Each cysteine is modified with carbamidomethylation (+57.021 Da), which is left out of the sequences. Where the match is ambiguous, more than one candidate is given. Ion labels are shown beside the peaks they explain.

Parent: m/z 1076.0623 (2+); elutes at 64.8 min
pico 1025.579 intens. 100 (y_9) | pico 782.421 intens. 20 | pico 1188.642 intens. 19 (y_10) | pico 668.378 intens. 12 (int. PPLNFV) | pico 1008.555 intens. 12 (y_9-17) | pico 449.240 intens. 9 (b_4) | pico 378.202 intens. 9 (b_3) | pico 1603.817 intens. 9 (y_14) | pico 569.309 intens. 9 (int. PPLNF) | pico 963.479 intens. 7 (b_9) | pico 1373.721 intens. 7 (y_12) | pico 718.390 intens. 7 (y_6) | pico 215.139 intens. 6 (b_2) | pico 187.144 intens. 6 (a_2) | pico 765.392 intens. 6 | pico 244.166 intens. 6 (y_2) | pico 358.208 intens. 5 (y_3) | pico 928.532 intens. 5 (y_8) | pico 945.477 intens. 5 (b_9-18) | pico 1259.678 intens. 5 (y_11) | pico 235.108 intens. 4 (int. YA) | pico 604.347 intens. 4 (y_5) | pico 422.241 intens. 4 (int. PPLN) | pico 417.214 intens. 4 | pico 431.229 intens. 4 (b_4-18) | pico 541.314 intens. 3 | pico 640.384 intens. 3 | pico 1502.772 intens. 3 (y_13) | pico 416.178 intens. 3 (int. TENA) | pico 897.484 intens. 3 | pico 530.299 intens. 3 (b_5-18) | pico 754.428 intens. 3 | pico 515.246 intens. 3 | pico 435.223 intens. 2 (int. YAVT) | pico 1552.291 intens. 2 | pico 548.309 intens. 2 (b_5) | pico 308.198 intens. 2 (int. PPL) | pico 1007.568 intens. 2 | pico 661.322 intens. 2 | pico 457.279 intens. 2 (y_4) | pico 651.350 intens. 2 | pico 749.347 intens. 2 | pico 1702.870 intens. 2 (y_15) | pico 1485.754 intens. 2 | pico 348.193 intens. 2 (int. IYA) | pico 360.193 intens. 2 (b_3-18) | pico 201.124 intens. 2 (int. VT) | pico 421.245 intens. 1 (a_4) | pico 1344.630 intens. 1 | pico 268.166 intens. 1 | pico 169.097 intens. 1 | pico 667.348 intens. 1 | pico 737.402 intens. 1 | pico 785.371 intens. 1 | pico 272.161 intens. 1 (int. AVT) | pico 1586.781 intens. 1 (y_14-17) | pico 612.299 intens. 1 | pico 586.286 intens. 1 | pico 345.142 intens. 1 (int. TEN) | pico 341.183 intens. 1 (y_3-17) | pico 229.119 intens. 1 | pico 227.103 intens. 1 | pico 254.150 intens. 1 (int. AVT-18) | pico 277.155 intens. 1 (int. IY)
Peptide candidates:
1. TIYAVTENAYPPLNFVNPK | 99%
Modified residues: none | Formula: C101H151N23O29 | Calculated monoisotopic mass: 2150.1048 Da | Mass error: +2.4 ppm | Matched intensity: 81% | Protein match: ABC transporter, substrate-binding protein, family 3 (TPHV1_150011, A0A0B7GR98) | Residues: 39-57 | Observed mass: 2150.110 Da | Stretches of unproven order: T1-I2, P12-L13, P18-K19

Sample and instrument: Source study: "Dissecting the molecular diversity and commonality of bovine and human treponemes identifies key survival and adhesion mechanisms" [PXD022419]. Experimental condition: organism: Treponema phagedenis; material: cell pellet. Proteins were proteolysed with trypsin. Instrument of acquisition: Q Exactive.